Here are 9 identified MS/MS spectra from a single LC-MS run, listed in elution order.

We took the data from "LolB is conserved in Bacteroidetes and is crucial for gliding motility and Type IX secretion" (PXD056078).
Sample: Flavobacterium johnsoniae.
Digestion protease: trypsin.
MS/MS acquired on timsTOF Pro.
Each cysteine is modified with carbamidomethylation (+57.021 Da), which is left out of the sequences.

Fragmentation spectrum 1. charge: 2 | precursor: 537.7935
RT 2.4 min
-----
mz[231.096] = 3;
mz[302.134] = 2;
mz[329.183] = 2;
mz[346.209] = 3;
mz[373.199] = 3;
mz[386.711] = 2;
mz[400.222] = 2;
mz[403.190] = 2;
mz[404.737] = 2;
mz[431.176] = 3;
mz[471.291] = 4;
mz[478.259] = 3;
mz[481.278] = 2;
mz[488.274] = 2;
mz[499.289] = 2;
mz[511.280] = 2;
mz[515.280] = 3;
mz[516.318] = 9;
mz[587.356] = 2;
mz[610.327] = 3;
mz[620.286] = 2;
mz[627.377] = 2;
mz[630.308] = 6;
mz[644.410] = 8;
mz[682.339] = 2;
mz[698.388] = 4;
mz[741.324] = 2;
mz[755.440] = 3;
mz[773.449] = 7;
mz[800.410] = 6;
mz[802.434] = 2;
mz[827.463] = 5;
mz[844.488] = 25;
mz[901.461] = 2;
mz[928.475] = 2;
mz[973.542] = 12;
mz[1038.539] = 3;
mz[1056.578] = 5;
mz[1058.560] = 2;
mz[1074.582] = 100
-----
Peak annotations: y3 +AQK = 346.209; y5 +AV = 516.318; y6 +K = 644.410; y7 +E = 773.449; y8 +A = 844.488; y9 +E = 973.542; b2 +TE = 231.096; b3 +A = 302.134; b4 +E = 431.176; b6 +KA = 630.308; b8 +VA = 800.410; b9 +Q = 928.475; y3-NH3 = 329.183; y5-NH3 = 499.289; y6-NH3 = 627.377; y7-H2O = 755.440; y8-NH3 = 827.463; y9-H2O++ = 478.259; precursor = 1074.582
Peptide: TEAEKAVAQK
Match probability: 99%
Modified residues: none | Order taken from the database: none

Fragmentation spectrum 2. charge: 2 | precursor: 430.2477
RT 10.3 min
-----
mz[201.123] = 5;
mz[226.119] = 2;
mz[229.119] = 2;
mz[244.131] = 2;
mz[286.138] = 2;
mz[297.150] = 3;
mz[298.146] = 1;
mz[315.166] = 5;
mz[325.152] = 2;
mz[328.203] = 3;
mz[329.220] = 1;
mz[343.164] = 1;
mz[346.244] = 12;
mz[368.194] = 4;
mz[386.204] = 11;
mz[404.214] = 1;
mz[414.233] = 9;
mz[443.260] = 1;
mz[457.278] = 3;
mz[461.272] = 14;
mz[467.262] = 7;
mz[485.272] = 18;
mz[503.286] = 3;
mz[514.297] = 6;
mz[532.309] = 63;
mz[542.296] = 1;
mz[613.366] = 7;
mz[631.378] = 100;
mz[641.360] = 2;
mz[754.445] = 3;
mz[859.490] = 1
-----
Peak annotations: y3 +KAK = 346.244; y4 +D = 461.272; y5 +A = 532.309; y6 +V = 631.378; b2 +DI = 229.119; y3-NH3 = 329.220; y4-H2O = 443.260; y5-H2O = 514.297; y6-H2O = 613.366; a2 = 201.123; precursor = 859.490; internal DK = 244.131; internal VAD = 286.138; internal ADK = 315.166; internal ADKA = 386.204; internal VADK = 414.233
Peptide: DIVADKAK
Match probability: 99%
Modified residues: none | Order taken from the database: D1-I2, K6-K8

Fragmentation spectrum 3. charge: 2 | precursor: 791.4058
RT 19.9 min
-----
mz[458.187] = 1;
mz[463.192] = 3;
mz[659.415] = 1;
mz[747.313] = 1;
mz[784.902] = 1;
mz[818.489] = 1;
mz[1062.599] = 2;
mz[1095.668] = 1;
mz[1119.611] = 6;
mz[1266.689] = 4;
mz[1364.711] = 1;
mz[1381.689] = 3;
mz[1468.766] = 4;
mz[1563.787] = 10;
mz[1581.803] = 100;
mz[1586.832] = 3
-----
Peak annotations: y6 = 659.415; y11 = 1062.599; y12 +G = 1119.611; y13 +F = 1266.689; b4 = 463.192; b8-H2O = 747.313; precursor = 1581.803
Peptide: NSNFGGSTSAISRGVK
Match probability: 90%
Modified residues: none | Order taken from the database: N1-N3, G6-A10, I11-K16

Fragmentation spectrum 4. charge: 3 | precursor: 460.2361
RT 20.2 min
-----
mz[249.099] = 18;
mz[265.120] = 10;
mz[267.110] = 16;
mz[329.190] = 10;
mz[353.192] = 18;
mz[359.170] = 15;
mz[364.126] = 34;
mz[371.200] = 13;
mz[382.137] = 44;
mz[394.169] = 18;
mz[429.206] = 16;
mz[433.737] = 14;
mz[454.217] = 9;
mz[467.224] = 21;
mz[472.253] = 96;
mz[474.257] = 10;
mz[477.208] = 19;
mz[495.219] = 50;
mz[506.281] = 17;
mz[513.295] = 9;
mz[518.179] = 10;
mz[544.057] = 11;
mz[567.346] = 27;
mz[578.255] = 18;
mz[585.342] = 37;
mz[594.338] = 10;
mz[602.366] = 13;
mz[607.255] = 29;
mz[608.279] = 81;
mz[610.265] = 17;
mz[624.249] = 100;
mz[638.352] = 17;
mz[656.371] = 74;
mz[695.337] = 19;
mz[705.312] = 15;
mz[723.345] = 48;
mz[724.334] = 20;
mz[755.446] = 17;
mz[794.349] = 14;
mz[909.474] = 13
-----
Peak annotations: y3 +HSK = 371.200; y4 +T = 472.253; y5 +L = 585.342; y6 +A = 656.371; y7 +V = 755.446; b2 +EH = 267.110; b3 +D = 382.137; b4 +I = 495.219; b6 +EV = 723.345; y3-H2O = 353.192; y6-H2O = 638.352; y8-H2O++ = 433.737; b2-H2O = 249.099; b3-H2O = 364.126; b4-H2O = 477.208; b6-H2O = 705.312; a4 = 467.224; a6 = 695.337
Peptide: EHDIEVALTHSK
Match probability: 99%
Modified residues: none | Order taken from the database: E1-H2, H10-K12

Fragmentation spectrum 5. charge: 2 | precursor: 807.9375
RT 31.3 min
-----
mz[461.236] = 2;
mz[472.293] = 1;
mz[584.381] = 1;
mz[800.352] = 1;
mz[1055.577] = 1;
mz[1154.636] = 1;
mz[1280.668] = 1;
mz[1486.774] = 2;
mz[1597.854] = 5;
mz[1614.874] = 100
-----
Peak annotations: y4 = 461.236; y15 = 1486.774; b6 = 584.381; b11 = 1055.577; b12 +V = 1154.636; precursor = 1614.874
Peptide: KTAGILGDDLAVNAEK
Match probability: 90%
Modified residues: none | Order taken from the database: T2-L6, G7-A11, N13-K16

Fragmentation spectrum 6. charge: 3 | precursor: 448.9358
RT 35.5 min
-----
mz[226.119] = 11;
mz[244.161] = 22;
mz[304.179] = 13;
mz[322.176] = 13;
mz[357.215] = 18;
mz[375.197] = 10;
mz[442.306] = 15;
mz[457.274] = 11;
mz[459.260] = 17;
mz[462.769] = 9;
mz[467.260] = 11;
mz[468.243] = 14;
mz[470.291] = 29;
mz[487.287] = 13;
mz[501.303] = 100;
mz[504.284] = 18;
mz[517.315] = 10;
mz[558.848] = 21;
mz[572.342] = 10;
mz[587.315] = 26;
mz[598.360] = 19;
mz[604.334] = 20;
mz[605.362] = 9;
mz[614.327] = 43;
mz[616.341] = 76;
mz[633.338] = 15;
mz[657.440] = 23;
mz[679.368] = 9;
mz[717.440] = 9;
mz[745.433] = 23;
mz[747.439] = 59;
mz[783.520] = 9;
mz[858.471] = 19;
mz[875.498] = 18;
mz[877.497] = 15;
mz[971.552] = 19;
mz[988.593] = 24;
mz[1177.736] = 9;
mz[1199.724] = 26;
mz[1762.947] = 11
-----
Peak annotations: y2 +PK = 244.161; y5 +SGL = 501.303; y7 +FV = 747.439; y8 +Q = 875.498; y9 +I = 988.593; y10++ +K = 558.848; b3 +LDK = 357.215; b4 +I = 470.291; b5 +Q = 598.360; b6 +F = 745.433; y8-NH3 = 858.471; y9-NH3 = 971.552; a4 = 442.306; internal KIQF = 517.315
Peptide: LDKIQFVSGLPK
Match probability: 99%
Modified residues: none | Order taken from the database: L1-D2, S8-L10, P11-K12

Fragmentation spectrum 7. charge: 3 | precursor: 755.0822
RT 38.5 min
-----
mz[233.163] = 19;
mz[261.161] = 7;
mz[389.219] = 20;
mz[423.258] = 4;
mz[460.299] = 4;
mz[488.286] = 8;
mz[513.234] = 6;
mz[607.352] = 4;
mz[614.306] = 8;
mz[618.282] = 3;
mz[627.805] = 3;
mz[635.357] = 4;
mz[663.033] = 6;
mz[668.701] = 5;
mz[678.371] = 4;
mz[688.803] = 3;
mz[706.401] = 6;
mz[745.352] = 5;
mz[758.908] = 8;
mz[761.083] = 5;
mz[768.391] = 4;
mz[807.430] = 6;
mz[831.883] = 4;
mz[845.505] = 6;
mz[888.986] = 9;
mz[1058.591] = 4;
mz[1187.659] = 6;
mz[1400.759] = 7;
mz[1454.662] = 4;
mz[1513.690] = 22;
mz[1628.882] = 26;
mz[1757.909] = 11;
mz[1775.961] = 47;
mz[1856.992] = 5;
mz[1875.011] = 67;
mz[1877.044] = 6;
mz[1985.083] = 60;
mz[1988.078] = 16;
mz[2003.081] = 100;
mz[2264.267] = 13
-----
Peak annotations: y7 = 845.505; y7++ = 423.258; y10 +QVD = 1187.659; y12 +NV = 1400.759; y14 +ID = 1628.882; y15 +F = 1775.961; y16 +V = 1875.011; y17 +Q = 2003.081; y18++ +I = 1058.591; b2 +FI = 261.161; b3 +Q = 389.219; b4 +V = 488.286; b5 +F = 635.357; y15-H2O = 1757.909; y16-H2O = 1856.992; y17-H2O = 1985.083; a2 = 233.163
Peptide: FIQVFIDNVQVDKKEEIAK
Match probability: 90%
Modified residues: none | Order taken from the database: I6-D7, N8-V9, Q10-D12, K13-K19

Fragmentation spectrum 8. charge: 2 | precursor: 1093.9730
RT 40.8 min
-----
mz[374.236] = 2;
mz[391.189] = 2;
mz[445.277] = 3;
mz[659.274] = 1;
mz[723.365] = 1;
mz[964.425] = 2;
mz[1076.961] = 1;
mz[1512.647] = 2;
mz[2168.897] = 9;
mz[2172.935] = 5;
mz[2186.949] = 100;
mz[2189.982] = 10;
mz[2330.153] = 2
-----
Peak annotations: y3 +LNK = 374.236; y4 +A = 445.277; y6 +DY = 723.365; y13 = 1512.647; y17++ = 964.425; precursor = 2186.949
Peptide: MQMNGLSNDQDVMDYALNK
Match probability: 90%
Modified residues: none | Order taken from the database: M1-Q2, M3-L6, S7-M13, D14-Y15, L17-K19

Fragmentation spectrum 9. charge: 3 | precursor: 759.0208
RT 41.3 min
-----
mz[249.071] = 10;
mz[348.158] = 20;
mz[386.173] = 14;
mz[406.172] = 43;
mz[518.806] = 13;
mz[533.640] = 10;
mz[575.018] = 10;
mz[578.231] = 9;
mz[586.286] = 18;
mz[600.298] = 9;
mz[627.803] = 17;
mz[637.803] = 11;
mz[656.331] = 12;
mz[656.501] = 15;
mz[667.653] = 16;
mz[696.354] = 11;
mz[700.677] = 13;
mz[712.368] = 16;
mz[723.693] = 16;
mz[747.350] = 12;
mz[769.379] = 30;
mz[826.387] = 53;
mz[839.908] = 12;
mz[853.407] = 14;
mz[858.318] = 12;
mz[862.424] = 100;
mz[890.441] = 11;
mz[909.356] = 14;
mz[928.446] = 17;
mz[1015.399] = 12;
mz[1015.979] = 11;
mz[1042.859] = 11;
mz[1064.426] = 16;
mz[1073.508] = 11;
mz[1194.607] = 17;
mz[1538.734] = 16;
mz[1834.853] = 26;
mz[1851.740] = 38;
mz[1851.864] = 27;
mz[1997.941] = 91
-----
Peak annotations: y9 = 1194.607; y12++ +DLD = 769.379; y13++ +N = 826.387; y15 +EA = 1851.864; y17++ +FF = 1073.508; y14-NH3++ = 853.407; y15-NH3 = 1834.853; b3-H2O = 406.172; b9-NH3 = 1064.426
Peptide: EFFEANDLDYEDETIIRR
Match probability: 90%
Modified residues: none | Order taken from the database: E4-A5, D7-D9, Y10-R18